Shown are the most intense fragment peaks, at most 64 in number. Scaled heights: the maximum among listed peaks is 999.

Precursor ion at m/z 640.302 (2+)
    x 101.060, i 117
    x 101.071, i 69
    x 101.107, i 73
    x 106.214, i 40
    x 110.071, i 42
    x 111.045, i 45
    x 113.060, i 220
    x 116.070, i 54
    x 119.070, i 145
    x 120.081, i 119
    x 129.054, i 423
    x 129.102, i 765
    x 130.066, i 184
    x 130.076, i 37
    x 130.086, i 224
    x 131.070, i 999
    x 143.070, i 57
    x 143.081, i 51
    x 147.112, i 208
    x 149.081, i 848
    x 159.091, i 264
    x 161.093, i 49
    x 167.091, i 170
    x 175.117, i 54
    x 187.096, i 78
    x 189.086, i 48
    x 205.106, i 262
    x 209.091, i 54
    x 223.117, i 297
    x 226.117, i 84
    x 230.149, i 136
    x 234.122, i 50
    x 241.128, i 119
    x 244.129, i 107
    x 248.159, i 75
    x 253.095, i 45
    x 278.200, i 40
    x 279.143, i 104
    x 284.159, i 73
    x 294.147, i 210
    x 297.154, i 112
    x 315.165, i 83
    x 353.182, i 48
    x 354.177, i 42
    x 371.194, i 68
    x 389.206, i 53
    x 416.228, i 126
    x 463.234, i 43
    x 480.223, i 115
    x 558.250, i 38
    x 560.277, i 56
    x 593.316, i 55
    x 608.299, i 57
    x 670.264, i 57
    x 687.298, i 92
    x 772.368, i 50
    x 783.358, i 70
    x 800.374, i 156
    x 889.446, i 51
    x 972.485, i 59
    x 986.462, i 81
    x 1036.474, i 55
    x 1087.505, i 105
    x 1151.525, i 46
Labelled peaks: 147.11: y1+, 294.15: y2+, 480.22: y3+, 593.32: y4+, 1036.47: y8+, 1151.53: y9+, 244.13: b2+, 558.25: b5+, 687.30: b6+, 800.37: b7+, 986.46: b8+, 129.10: y1-H2O+, 130.09: y1-NH3+, 230.15: y2-CH4SO+, 416.23: y3-CH4SO+, 1087.51: y9-CH4SO+, 226.12: b2-H2O+, 670.26: b6-NH3+, 783.36: b7-NH3+, 101.11: a1+, 608.30: prec-CH4SO++, 159.09: imm. W
Interpretation: KDNEAEIWM[+15.9949]K, probability 99%
Formula: C55H86N14O19S; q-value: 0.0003; From protein: Protein O-mannosyl-transferase TMTC3 (TMTC3, Q6ZXV5); Position in protein: 684-693; Precursor neutral mass: 1278.589 Da; Stretches of unproven order: N3-A5

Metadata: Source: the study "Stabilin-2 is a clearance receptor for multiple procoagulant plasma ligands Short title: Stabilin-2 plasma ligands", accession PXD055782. The biological source of the sample is Homo sapiens. Sample conditions: material: cultured cells incubated with human plasma; treatment: human plasma and biotin (TurboID proximity labeling); extract: streptavidin pull-down of biotinylated proteins. Proteins were cut into peptides with trypsin. Fragmentation: HCD; instrument: Q Exactive.